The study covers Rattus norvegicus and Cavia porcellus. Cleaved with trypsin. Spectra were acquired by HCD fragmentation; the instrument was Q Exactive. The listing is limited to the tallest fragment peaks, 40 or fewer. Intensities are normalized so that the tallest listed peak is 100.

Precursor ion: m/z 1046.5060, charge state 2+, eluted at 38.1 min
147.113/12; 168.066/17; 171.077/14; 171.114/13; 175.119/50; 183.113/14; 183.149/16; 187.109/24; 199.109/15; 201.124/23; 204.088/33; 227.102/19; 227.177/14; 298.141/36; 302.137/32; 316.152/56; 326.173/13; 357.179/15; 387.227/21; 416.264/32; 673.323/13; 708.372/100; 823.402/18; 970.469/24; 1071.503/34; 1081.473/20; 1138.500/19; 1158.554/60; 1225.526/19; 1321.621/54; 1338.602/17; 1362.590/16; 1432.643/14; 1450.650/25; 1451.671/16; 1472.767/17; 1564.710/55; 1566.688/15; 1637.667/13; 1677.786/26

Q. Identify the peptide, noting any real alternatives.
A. LSDVLNEYSTFDYEGLAR, probability 99%

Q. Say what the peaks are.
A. 171.114 = internal GL, 175.119 = y1, 183.113 = b2-H2O, 201.124 = b2, 298.141 = b3-H2O, 302.137 = internal SDV, 316.152 = b3, 357.179 = internal LNE, 416.264 = y4, 708.372 = y6, 823.402 = y7, 970.469 = y8, 1071.503 = y9, 1158.554 = y10, 1321.621 = y11, 1432.643 = y12-H2O, 1450.650 = y12, 1564.710 = y13, 1677.786 = y14

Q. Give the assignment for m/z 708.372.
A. The peak at m/z 708.372 comes from y6, that is, the last 6 residues (YEGLAR), charge 1+.

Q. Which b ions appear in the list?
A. b2 and b3.

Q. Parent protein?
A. Alkaline phosphodiesterase I (ENPP1, H0VSW3, Cavia porcellus), residues 434 to 451.